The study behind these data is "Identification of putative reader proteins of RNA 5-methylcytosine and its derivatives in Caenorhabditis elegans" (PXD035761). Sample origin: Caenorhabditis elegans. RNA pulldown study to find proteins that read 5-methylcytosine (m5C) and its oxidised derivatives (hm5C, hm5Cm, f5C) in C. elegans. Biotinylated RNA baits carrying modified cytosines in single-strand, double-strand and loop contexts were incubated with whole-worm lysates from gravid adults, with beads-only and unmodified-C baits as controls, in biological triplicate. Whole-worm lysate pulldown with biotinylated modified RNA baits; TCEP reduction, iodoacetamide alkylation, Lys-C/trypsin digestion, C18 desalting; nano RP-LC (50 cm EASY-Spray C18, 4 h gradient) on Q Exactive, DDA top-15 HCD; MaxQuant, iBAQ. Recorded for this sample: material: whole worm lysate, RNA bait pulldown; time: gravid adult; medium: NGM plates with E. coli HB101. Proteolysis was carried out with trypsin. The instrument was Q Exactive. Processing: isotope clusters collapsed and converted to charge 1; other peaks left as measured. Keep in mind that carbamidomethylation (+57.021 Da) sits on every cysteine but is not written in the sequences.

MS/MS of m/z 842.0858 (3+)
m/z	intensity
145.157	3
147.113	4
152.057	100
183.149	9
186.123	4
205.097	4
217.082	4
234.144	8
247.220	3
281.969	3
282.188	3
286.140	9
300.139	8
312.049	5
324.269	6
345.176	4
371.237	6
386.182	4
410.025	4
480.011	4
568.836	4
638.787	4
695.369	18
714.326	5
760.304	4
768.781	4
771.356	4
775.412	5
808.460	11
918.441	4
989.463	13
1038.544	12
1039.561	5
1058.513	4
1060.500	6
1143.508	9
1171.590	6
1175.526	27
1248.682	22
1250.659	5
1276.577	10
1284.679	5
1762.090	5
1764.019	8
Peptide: RADGWQGFAADTPLTEIGYLQSK, 0.99
Modifications: none
Monoisotopic mass: 2523.2394 Da
Error: -1.5 ppm
Intensity explained: 39%
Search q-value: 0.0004
Residues the ladder does not order: R1-Q6, F8-A9, P13-L14, T15-E16, G18-Q21
Fragment assignments: y1 147.11; y2 234.14; y3-NH3 345.18; b7(2+) 386.18; b12(2+) 638.79; y6 695.37; b6 714.33; b7 771.36; y7 808.46; b9 989.46; y9 1038.54; b10 1060.50; b11 1175.53; y11 1248.68; b12 1276.58